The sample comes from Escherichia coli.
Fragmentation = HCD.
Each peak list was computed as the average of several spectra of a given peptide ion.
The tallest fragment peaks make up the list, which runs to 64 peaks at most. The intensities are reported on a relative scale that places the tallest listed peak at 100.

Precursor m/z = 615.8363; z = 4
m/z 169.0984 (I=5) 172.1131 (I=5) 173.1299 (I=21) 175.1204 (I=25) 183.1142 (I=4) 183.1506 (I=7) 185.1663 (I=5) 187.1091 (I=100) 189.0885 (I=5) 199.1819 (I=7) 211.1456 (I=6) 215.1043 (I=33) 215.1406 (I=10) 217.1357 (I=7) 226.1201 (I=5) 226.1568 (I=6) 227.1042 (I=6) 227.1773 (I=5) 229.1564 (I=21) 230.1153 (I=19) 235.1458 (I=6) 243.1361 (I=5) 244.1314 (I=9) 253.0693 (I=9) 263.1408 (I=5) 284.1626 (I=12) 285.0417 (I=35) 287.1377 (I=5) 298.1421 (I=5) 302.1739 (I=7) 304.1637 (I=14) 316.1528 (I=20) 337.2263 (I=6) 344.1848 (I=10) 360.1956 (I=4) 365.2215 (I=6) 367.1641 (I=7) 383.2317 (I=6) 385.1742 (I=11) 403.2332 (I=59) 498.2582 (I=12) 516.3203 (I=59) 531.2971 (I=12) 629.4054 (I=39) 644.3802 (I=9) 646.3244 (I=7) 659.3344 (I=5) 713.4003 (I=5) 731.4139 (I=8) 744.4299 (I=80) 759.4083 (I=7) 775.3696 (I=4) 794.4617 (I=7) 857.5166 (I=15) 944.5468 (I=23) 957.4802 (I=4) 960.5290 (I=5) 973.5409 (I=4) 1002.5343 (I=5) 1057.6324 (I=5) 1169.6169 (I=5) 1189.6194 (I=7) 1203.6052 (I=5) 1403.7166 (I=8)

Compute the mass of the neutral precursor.
2459.316 Da, calculated as (m/z − 1.00728) × 4.

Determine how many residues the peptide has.
Peptide length = 22 residues.

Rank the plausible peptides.
DVTSLLEDPKAYALSIDLLVER, 99%

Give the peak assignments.
- y1, 175.12
- y2, 304.16
- y3, 403.23
- y4, 516.32
- y5, 629.41
- y6, 744.43
- y7, 857.52
- y8, 944.55
- y9, 1057.63
- y14²⁺, 794.46
- b2, 215.10
- b3, 316.15
- b11, 1169.62
- b13, 1403.72
- y2-NH3, 287.14
- b3-H2O, 298.14
- b4-H2O, 385.17
- b5-H2O, 498.26
- a2, 187.11
- internal-TS, 189.09
- internal-LL-CO, 199.18
- internal-LE-CO, 215.14
- internal-PK, 226.16
- internal-LL, 227.18
- internal-LE, 243.14
- internal-TSL-H2O, 284.16
- internal-TSL, 302.17
- internal-PKAYA, 531.30
- internal-PKAYAL, 644.38

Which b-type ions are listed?
b2, b3, b11 and b13.

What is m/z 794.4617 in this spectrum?
The peak at m/z 794.4617 is the ion y14²⁺, which here means the last 14 residues (PKAYALSIDLLVER), charge 2+.

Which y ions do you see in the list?
y1, y2, y3, y4, y5, y6, y7, y8, y9 and y14.

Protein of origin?
Adenine phosphoribosyltransferase (apt, P69503), residues 30 to 51.